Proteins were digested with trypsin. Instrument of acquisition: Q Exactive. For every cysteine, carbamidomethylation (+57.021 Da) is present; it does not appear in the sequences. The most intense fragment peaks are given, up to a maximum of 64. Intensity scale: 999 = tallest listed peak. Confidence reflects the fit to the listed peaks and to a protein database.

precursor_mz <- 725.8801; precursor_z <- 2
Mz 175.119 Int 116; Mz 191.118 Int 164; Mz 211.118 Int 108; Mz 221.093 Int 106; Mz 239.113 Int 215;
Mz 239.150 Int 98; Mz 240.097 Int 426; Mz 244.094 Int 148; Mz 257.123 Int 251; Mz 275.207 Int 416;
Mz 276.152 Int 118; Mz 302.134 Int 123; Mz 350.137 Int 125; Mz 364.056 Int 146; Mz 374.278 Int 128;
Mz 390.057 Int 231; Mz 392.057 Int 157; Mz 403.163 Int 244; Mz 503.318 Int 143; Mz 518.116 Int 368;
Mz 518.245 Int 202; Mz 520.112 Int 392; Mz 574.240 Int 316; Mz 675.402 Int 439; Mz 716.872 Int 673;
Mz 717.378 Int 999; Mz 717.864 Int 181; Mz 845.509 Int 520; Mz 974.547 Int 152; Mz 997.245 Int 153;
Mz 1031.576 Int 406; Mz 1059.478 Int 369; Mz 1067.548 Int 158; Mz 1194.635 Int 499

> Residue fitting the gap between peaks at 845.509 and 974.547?
The gap is 129.038, which matches glutamate (E), residue mass 129.043.

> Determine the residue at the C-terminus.
Lysine, written K.

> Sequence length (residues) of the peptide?
13 residues long.

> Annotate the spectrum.
y2 at 275.207 | y3 at 374.278 | y4 at 503.318 | y6 at 675.402 | y8 at 845.509 | y9 at 974.547 | y10 at 1031.576 | y11 at 1194.635 | b2 at 257.123 | b2-H2O at 239.113 | b2-NH3 at 240.097 | b3-NH3 at 403.163 | b10-H2O at 1059.478 | precursor-H2O++ at 716.872 | internal YG at 221.093 | internal GEG at 244.094 | internal ATE at 302.134 | internal YGE at 350.137 | precursor-H2O++ 13C at 717.378

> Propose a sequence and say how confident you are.
QQYGEGIATEVKK
Chance of being right: 99%
Other candidates: -

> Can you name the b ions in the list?
b2.

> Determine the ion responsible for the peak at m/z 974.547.
m/z 974.547: y9, the last 9 residues (EGIATEVKK), charge 1+.

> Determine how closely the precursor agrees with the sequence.
Calculated m/z 725.8805 implies an error of -0.5 ppm.

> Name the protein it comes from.
Leucine-, isoleucine-, valine-, threonine-, and alanine-binding protein (braC, P21175), residues 175 to 187.